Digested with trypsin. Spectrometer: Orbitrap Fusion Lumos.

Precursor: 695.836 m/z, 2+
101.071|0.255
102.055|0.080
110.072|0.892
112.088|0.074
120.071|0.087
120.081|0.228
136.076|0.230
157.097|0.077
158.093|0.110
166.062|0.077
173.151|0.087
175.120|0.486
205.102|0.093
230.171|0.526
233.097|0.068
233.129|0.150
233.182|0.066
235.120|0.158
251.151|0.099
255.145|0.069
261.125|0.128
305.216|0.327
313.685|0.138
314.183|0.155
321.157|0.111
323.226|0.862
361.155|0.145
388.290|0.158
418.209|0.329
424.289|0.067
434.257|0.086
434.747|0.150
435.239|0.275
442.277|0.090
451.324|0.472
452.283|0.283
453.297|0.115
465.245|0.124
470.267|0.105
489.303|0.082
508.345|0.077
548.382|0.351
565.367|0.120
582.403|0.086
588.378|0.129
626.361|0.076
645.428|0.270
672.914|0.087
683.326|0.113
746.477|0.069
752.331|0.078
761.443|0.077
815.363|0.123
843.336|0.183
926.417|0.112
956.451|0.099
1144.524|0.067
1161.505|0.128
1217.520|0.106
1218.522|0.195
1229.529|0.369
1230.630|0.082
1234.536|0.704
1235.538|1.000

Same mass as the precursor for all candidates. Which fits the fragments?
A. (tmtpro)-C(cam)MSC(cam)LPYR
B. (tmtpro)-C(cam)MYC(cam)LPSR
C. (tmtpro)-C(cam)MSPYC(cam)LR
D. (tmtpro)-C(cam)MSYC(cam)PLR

A - (tmtpro)-C(cam)MSC(cam)LPYR.

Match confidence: 0.95
Assignments:
- y1, 175.120
- y3, 435.239
- y7, 926.417
- b1, 465.245
- b3, 683.326
- b4, 843.336
- b5, 956.451
- y1-17, 158.093
- y2-17, 321.157
- y3-17, 418.209
- a4, 815.363
- immonium R-17, 112.088
- immonium Y, 136.076
- intact tag, 305.216